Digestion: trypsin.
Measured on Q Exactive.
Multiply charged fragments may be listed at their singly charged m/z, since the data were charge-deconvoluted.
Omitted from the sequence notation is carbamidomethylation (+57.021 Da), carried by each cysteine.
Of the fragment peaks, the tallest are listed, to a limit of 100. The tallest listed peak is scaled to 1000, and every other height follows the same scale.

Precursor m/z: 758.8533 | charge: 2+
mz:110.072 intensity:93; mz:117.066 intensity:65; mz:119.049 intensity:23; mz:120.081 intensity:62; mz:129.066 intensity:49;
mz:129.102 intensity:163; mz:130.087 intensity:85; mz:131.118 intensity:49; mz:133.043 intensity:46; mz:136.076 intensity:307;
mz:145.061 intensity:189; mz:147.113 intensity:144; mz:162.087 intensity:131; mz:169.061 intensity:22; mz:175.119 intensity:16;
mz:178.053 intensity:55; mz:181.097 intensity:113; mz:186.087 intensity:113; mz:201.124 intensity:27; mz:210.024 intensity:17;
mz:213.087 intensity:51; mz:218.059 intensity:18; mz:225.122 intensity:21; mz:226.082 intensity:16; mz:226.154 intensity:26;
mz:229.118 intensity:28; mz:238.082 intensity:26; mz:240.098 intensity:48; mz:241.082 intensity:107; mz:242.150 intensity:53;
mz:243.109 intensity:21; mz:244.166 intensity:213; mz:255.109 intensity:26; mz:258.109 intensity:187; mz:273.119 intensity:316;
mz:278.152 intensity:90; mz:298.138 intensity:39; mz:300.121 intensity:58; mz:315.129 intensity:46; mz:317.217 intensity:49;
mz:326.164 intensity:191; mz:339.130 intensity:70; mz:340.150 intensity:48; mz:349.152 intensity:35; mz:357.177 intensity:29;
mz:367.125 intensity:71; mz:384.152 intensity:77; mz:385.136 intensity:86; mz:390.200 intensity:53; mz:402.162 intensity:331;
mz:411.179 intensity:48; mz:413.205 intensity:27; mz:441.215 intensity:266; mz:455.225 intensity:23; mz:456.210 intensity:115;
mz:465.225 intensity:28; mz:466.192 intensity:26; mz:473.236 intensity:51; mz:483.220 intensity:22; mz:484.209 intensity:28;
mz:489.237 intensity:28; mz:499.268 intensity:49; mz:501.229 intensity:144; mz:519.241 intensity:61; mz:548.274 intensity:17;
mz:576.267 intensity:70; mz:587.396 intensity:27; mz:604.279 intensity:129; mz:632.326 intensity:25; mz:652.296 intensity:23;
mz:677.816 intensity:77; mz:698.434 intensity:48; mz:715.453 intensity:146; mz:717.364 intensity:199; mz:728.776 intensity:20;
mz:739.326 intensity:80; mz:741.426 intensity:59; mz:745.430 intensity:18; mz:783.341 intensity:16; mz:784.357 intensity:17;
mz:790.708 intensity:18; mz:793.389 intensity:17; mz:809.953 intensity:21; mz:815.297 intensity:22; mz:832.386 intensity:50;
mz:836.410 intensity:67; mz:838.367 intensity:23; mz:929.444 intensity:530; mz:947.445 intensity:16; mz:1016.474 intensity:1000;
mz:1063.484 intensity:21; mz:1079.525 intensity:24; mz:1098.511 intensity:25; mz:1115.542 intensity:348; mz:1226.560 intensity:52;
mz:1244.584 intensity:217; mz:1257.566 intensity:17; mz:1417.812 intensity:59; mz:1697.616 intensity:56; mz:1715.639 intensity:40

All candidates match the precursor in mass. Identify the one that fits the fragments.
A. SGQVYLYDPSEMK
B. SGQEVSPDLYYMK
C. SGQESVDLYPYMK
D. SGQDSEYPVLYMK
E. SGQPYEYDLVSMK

The answer is B, SGQEVSPDLYYMK. The counts of b and y ions that match are 5 for A, 15 for B, 10 for C, 6 for D and 5 for E.

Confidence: secure
Explained peaks:
| m/z | ion |
|---|---|
| 147.113 | y1 |
| 278.152 | y2 |
| 441.215 | y3 |
| 604.279 | y4 |
| 717.364 | y5 |
| 832.386 | y6 |
| 929.444 | y7 |
| 465.225 | y7^2 |
| 1016.474 | y8 |
| 1115.542 | y9 |
| 1244.584 | y10 |
| 145.061 | b2 |
| 273.119 | b3 |
| 402.162 | b4 |
| 501.229 | b5 |
| 129.102 | y1-H2O |
| 130.087 | y1-NH3 |
| 1098.511 | y9-NH3 |
| 677.816 | y11-H2O^2 |
| 255.109 | b3-H2O |
| 384.152 | b4-H2O |
| 385.136 | b4-NH3 |
| 483.220 | b5-H2O |
| 117.066 | a2 |
| 473.236 | a5 |
| 186.087 | internal GQ |
| 201.124 | internal EV-CO |
| 213.087 | internal PD |
| 229.118 | internal EV |
| 240.098 | internal QE-H2O |
| 258.109 | internal QE |
| 300.121 | internal SPD |
| 315.129 | internal GQE |
| 357.177 | internal QEV |
| 413.205 | internal EVSP |
| 489.237 | internal PDLY |
| 652.296 | internal PDLYY |
| 783.341 | internal PDLYYM |
| 136.076 | imm(Y) |